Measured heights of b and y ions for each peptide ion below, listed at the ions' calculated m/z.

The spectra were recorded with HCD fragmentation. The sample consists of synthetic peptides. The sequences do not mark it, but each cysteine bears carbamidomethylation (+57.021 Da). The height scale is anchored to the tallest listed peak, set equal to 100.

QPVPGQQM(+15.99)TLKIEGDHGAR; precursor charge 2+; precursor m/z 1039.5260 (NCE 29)
175.119 5% (y1)
226.119 5% (b2)
303.178 5% (y3)
325.187 29% (b3)
440.236 70% (y4)
479.261 4% (b5)
612.285 16% (y6)
736.370 4% (y13++)
741.327 14% (y7)
800.399 2% (y14++)
828.910 2% (y15++)
854.411 16% (y8)
877.436 100% (y16++)
926.970 14% (y17++)
975.497 7% (y18++)
982.506 16% (y9)
1095.591 4% (y10)
1196.638 5% (y11)
1343.674 2% (y12)
1471.732 4% (y13)
1753.865 9% (y16)

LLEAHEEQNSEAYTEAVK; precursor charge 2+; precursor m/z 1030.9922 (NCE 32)
147.113 77% (y1)
227.175 65% (b2)
246.181 67% (y2)
317.218 72% (y3)
356.218 42% (b3)
427.255 14% (b4)
446.261 49% (y4)
532.754 7% (b9++)
547.309 74% (y5)
564.314 84% (b5)
576.270 9% (b10++)
640.791 28% (b11++)
676.310 44% (b12++)
693.357 79% (b6)
710.372 42% (y6)
749.339 5% (y13++)
757.842 9% (b13++)
781.409 42% (y7)
808.365 19% (b14++)
817.868 100% (y14++)
822.399 53% (b7)
853.387 49% (y15++)
872.887 7% (b15++)
910.452 19% (y8)
917.908 28% (y16++)
950.458 37% (b8)
974.450 14% (y17++)
997.484 28% (y9)
1064.501 33% (b9)
1111.527 33% (y10)
1151.533 16% (b10)
1239.585 30% (y11)
1280.575 42% (b11)
1351.612 79% (b12)
1368.628 65% (y12)
1497.670 72% (y13)
1514.676 30% (b13)
1615.724 7% (b14)
1634.729 28% (y14)
1705.766 9% (y15)
1744.766 12% (b15)
1815.803 14% (b16)
1914.872 5% (b17)

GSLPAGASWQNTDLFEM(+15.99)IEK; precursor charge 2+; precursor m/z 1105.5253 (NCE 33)
147.113 18% (y1)
258.145 29% (b3)
276.155 28% (y2)
355.198 11% (b4)
389.239 21% (y3)
426.235 7% (b5)
536.275 68% (y4)
554.293 8% (b7)
641.325 9% (b8)
665.317 40% (y5)
692.327 3% (y11++)
785.366 4% (y12++)
812.386 49% (y6)
925.470 33% (y7)
976.957 100% (y17++)
1040.497 26% (y8)
1141.545 40% (y9)
1255.588 52% (y10)
1383.646 26% (y11)
1569.725 17% (y12)
1656.757 16% (y13)
1784.816 4% (y15)

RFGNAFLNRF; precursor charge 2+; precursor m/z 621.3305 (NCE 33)
166.086 43% (y1)
273.643 5% (b5++)
304.177 5% (b2)
322.187 77% (y2)
347.177 8% (b6++)
361.198 6% (b3)
475.241 17% (b4)
538.791 98% (b9++)
546.278 60% (b5)
549.314 13% (y4)
693.347 100% (b6)
696.383 18% (y5)
767.420 32% (y6)
806.431 64% (b7)
881.463 6% (y7)
920.474 50% (b8)
938.484 75% (y8)
1085.553 49% (y9)